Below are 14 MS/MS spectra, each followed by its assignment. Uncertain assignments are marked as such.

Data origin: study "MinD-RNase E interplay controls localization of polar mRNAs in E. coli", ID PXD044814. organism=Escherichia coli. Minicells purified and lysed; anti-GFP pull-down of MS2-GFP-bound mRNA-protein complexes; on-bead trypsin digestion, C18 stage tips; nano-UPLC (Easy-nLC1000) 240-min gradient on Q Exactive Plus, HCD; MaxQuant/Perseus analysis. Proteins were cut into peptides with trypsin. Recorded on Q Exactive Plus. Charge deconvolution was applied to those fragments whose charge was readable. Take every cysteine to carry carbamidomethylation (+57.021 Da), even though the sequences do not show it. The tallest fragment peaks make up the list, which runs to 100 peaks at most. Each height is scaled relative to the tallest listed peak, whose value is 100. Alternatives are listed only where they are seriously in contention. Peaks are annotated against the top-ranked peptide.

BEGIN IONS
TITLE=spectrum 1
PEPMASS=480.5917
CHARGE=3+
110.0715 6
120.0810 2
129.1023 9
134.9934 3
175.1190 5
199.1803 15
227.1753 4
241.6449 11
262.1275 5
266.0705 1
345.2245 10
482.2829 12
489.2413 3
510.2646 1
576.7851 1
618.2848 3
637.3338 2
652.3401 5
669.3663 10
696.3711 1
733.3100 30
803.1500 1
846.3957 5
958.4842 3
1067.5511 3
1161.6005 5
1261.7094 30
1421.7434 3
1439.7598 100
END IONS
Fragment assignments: y1+ 175.1190, b6+ 637.3338, b11++ 576.7851, precursor+ 1439.7598
Putative peptide: [Gln->pyro-Glu]-QNARALEADSILR
Assignment confidence: about even
Next best: -

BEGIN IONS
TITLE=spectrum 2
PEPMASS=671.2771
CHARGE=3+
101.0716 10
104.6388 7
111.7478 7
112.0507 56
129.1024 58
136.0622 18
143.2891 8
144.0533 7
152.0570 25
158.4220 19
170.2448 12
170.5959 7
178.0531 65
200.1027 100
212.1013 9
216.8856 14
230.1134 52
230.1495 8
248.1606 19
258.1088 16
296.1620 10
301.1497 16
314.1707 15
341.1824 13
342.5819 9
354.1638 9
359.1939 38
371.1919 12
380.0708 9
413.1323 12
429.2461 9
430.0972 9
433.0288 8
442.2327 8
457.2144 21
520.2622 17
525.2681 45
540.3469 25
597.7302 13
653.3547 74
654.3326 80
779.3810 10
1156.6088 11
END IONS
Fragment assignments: no assignments
Putative peptide: no peptide assigned

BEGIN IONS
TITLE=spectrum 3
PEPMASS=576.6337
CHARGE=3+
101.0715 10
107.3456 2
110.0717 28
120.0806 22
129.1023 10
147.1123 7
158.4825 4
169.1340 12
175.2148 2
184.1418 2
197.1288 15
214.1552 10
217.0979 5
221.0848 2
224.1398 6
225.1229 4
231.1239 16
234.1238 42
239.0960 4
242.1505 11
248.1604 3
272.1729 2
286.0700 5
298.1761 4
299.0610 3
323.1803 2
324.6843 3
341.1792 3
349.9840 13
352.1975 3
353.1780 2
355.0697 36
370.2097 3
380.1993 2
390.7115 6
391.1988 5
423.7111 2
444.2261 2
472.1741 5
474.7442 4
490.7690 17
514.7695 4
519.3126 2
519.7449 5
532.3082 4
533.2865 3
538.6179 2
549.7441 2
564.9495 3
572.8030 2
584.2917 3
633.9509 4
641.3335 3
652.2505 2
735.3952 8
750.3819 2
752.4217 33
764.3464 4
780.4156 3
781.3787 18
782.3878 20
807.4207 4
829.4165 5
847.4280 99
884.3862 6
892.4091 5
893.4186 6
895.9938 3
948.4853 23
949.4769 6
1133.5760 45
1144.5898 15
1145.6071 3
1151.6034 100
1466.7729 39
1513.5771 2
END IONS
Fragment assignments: no assignments
Putative peptide: no reliable match

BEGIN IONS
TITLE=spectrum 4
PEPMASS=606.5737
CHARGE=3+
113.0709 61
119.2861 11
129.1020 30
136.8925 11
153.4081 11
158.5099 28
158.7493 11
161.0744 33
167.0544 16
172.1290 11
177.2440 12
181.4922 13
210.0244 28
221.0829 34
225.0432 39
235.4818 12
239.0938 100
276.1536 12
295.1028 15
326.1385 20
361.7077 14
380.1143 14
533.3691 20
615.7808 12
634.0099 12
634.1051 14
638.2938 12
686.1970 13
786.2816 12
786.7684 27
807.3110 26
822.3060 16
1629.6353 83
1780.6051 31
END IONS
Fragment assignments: no assignments
Putative peptide: unknown

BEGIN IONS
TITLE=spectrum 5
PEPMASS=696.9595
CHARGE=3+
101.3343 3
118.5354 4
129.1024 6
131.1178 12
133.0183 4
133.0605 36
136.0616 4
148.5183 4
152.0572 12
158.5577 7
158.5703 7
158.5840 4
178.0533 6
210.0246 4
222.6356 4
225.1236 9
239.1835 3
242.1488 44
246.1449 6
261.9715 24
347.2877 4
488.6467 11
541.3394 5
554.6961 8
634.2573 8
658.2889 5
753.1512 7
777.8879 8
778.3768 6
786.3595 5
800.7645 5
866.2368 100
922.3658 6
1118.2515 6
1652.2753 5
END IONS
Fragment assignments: no assignments
Putative peptide: no peptide assigned

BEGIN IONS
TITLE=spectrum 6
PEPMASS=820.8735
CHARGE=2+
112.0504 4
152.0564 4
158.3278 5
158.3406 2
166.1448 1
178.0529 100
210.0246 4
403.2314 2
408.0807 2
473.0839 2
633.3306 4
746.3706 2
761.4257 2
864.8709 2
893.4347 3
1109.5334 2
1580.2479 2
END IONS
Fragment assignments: no assignments
Putative peptide: no peptide assigned

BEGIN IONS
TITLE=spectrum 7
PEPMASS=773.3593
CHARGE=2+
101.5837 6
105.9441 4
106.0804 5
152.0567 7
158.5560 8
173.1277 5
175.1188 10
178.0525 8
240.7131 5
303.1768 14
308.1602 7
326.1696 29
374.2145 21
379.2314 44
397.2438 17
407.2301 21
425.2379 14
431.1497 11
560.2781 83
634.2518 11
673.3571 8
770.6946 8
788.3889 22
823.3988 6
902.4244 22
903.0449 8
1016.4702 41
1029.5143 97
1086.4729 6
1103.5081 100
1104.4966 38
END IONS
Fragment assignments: no assignments
Putative peptide: none found

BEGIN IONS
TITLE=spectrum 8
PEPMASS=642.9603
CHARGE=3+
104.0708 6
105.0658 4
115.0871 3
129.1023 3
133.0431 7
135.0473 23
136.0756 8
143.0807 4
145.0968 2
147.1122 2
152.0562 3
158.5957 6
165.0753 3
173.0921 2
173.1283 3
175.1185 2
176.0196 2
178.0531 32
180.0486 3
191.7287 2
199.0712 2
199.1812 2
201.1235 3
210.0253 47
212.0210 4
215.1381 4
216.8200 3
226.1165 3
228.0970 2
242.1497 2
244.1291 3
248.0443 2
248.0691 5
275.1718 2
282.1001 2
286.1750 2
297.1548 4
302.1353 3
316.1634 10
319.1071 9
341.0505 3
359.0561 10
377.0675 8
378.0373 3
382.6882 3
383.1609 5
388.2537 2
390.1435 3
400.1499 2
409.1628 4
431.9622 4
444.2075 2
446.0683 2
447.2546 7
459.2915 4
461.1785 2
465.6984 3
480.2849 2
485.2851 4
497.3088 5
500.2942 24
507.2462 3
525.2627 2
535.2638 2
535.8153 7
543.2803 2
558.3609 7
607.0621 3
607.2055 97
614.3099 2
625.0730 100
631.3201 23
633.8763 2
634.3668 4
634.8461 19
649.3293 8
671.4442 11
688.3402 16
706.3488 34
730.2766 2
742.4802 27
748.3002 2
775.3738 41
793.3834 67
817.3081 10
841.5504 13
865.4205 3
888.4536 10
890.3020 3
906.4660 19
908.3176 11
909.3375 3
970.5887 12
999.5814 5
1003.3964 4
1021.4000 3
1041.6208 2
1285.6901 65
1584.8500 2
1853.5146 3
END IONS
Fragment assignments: no assignments
Putative peptide: unknown

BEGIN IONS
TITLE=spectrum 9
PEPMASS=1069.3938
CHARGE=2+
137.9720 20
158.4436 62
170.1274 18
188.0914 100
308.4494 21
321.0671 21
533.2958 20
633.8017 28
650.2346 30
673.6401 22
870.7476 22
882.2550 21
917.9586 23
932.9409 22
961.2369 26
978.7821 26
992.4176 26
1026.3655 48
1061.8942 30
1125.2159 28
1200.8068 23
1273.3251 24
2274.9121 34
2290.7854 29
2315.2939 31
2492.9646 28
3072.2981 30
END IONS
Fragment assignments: no assignments
Putative peptide: no peptide assigned

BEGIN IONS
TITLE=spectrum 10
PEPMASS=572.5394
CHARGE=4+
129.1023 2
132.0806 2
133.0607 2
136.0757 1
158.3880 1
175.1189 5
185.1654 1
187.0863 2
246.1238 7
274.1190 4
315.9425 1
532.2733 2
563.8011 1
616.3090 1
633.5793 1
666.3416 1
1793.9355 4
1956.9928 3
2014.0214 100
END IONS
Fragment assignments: no assignments
Putative peptide: not identified

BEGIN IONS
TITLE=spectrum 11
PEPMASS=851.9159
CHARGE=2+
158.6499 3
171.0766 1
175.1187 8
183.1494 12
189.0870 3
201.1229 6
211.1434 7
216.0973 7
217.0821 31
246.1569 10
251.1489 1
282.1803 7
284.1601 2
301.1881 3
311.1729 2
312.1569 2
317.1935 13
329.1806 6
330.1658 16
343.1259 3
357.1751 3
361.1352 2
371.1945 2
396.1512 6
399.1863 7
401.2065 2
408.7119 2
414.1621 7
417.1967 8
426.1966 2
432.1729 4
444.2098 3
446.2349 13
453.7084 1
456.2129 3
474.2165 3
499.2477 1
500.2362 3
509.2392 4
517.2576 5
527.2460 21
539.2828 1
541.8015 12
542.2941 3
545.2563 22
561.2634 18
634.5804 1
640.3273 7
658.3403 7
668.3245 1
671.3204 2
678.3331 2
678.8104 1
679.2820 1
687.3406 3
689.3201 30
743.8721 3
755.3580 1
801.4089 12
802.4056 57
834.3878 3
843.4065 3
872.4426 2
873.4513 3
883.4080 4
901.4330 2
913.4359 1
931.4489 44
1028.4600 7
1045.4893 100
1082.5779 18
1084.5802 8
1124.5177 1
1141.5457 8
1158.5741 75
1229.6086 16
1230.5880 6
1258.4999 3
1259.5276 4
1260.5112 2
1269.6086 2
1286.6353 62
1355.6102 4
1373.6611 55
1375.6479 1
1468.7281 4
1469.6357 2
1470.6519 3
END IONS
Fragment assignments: no assignments
Putative peptide: unassigned

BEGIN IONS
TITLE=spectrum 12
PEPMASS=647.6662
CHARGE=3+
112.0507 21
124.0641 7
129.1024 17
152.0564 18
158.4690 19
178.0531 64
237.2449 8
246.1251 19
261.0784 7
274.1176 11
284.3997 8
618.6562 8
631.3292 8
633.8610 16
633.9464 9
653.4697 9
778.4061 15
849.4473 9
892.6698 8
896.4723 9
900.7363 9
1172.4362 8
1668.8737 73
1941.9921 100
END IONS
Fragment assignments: no assignments
Putative peptide: unidentified

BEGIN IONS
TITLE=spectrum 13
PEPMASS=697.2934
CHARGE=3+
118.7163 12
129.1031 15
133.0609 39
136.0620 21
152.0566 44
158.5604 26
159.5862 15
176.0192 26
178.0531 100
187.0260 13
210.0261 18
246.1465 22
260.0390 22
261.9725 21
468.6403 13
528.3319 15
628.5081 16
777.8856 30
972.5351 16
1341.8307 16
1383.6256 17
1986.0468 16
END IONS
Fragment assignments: no assignments
Putative peptide: unassigned

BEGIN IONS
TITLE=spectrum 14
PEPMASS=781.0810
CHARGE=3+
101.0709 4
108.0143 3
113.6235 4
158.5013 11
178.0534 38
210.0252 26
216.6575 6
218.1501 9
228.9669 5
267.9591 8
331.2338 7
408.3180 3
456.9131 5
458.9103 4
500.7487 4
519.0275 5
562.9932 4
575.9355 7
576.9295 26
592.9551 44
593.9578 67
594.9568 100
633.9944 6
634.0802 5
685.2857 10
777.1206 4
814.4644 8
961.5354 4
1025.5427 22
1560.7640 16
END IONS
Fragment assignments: y3+ 331.2338, b7+ 814.4644, b9-NH3+ 1025.5427, imm Q 101.0709
Putative peptide: FPQARITLDPNGAWSLNEAIK
Assignment confidence: about even
Next best: -